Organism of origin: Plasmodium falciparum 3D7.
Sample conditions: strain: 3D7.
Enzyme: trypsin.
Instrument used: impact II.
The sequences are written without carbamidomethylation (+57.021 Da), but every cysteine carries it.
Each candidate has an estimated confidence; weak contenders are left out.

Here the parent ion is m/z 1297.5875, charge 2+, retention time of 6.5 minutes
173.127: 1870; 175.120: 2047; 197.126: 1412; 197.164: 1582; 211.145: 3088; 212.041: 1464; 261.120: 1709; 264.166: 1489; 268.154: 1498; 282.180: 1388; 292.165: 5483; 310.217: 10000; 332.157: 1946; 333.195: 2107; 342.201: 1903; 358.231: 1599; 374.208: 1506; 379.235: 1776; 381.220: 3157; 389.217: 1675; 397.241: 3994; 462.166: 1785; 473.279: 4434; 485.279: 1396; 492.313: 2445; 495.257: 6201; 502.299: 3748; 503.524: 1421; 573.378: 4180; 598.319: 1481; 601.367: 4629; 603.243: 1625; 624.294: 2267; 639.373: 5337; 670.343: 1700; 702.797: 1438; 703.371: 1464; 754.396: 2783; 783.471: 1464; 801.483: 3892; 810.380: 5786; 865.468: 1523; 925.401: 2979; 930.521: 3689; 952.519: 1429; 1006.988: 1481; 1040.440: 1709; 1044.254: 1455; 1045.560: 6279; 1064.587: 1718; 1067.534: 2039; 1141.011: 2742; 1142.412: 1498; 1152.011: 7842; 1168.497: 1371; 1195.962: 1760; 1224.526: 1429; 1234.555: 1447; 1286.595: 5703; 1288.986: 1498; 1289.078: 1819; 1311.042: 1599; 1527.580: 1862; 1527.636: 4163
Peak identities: 381.220: y3 +YAK | 495.257: y4 +N | 624.294: y5 +E | 810.380: y6 +W | 925.401: y7 +D | 1040.440: y8 +D | 1168.497: y9 +Q | 1527.636: y12 +PFD | 1152.011: y19(2+) | 292.165: b2 +KY | 389.217: b3 +P | 502.299: b4 +I | 601.367: b5 +V | 801.483: b7 +SI | 930.521: b8 +E | 1067.534: b9 +D[+21.9819] | 1224.526: b20(2+) | 485.279: b4-17 | 783.471: b7-18 | 264.166: a2 | 573.378: a5 | 1289.078: precursor-17(2+) | 374.208: YPI internal | 397.241: PIVS internal | 603.243: PFDQD internal | 639.373: PIVSIE internal
Best hit: KYPIVSIEDPFDQDDWENYAK + a sodium ion in place of a proton (+21.982 Da) (site open)
Confidence: highly likely, 90%
Protein match: Enolase (ENO, Q8IJN7)
Residues: 297-317
Species: Plasmodium falciparum